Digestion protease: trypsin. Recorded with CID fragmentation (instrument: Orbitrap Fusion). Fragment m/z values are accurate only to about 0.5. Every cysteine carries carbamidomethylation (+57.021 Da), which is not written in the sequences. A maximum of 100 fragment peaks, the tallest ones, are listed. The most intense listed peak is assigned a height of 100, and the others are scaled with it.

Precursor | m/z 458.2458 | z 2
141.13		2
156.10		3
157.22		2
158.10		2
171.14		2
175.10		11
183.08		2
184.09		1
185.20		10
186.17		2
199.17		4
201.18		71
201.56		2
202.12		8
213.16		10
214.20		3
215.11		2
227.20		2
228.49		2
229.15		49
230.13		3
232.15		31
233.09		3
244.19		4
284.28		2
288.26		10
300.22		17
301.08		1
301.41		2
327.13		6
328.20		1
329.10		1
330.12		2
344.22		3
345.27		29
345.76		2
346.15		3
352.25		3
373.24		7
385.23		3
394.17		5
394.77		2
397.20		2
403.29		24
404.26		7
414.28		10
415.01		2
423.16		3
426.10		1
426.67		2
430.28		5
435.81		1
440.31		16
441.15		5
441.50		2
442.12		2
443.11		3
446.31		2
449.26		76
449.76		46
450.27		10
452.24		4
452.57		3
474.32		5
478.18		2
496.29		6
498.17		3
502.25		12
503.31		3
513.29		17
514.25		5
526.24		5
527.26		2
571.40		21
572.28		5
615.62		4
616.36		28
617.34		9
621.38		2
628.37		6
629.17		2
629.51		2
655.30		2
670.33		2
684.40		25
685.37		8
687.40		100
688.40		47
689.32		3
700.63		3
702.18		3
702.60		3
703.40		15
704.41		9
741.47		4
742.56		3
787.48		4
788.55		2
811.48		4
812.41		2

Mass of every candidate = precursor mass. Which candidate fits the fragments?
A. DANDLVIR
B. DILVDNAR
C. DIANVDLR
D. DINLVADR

Option C. b and y ions with a match: 6 for A, 7 for B, 13 for C and 5 for D.

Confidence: 0.99
Peak assignments: 175.10 -> y1, 201.18 -> a2, 229.15 -> b2, 288.26 -> y2, 300.22 -> b3, 385.23 -> y3-18, 403.29 -> y3, 404.26 -> y3 isotope, 414.28 -> b4, 449.26 -> prec-18^2, 496.29 -> b5-17, 502.25 -> y4, 503.31 -> y4 isotope, 513.29 -> b5, 514.25 -> b5 isotope, 616.36 -> y5, 617.34 -> y5 isotope, 628.37 -> b6, 687.40 -> y6, 688.40 -> y6 isotope, 741.47 -> b7